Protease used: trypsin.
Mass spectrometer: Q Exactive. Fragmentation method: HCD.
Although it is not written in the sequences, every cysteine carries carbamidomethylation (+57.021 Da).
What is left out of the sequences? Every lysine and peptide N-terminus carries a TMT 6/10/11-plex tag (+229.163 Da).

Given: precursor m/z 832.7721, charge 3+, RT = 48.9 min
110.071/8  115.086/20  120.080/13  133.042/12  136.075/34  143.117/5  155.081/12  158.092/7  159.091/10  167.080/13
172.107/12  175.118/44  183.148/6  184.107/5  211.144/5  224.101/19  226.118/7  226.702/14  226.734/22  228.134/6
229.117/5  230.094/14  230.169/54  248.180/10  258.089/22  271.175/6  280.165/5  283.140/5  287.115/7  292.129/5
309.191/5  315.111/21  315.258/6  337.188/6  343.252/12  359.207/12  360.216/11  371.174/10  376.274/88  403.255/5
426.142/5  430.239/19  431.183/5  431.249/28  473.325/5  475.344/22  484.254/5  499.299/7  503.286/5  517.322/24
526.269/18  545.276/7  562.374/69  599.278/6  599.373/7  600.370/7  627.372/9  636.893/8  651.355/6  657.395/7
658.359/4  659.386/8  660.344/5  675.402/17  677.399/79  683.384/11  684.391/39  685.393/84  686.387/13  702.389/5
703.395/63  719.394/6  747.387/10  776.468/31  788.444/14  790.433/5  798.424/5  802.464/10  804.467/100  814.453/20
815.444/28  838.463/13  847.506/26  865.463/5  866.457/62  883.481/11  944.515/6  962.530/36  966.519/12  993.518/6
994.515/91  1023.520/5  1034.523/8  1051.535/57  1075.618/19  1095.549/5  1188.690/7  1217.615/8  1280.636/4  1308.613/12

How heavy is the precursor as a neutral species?
2495.294 Da, which is the difference m/z − 1.00728 multiplied by 3.

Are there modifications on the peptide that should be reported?
No.

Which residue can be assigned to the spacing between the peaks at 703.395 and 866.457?
A difference of 163.062 is observed; it matches tyrosine (Y), residue mass 163.063.

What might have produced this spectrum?
LSSWYQGPCLLDAVDSVK 99%

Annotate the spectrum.
y(1)	376.274
y(2)	475.344
y(3)	562.374
y(4)	677.399
y(5)	776.468
y(6)	847.506
y(7)	962.530
y(8)	1075.618
y(9)	1188.690
b(1)	343.252
b(3)	517.322
b(4)	703.395
b(5)	866.457
b(6)	994.515
b(7)	1051.535
b(9)	1308.613
y(4)-H2O	659.386
y(7)-H2O	944.515
b(3)-H2O	499.299
a(1)	315.258
a(4)	675.402
a(5)	838.463
a(6)	966.519
a(9)	1280.636
internal GP	155.081
internal LD	229.117
internal PC-CO	230.094
internal PC	258.089
internal QGP	283.140
internal YQ	292.129
internal GPC	315.111
internal PCL	371.174
internal PCLL	484.254
internal PCLLD	599.278
Imm-C(cam)	133.042
Imm-Y	136.075
Imm-W	159.091
whole tag	230.169

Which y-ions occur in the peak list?
y1, y2, y3, y4, y5, y6, y7, y8 and y9.

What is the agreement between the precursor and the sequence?
The calculated value is m/z 832.7785, and the resulting error is -7.7 ppm.

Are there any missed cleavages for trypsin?
Count: 0.